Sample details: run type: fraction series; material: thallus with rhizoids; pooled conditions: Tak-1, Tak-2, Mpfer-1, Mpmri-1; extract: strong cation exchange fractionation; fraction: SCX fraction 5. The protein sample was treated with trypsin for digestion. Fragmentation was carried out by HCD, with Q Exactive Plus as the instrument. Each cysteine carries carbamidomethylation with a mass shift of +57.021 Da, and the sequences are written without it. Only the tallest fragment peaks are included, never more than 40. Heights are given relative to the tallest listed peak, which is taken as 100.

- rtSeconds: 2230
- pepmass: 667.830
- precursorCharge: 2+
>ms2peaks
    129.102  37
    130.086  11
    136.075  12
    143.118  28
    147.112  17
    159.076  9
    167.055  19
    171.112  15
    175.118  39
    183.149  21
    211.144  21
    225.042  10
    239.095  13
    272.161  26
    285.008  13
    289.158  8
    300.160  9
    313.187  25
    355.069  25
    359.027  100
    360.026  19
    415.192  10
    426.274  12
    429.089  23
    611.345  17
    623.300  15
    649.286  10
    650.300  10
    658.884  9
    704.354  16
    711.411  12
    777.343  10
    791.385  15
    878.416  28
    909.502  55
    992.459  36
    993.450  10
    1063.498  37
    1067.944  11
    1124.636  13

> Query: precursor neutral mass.
The expression (m/z − 1.00728) × 2 evaluates to 1333.645 Da.

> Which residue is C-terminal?
Arginine, i.e. R.

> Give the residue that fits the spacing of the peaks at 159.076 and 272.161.
The residue matching the gap of 113.085 is leucine or isoleucine (L/I), residue mass 113.084.

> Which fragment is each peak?
175.118 is y1, 704.354 is y6, 791.385 is y7, 878.416 is y8, 992.459 is y9, 1063.498 is y10, 159.076 is b2, 272.161 is b3

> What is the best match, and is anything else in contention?
  SAIANSSIEATDR, probability 99%

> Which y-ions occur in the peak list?
y1, y6, y7, y8, y9 and y10.

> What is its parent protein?
Aminopeptidase (AXG93_1193s1200, A0A176WNE6), residues 609 to 621.

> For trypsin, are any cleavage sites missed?
No, none.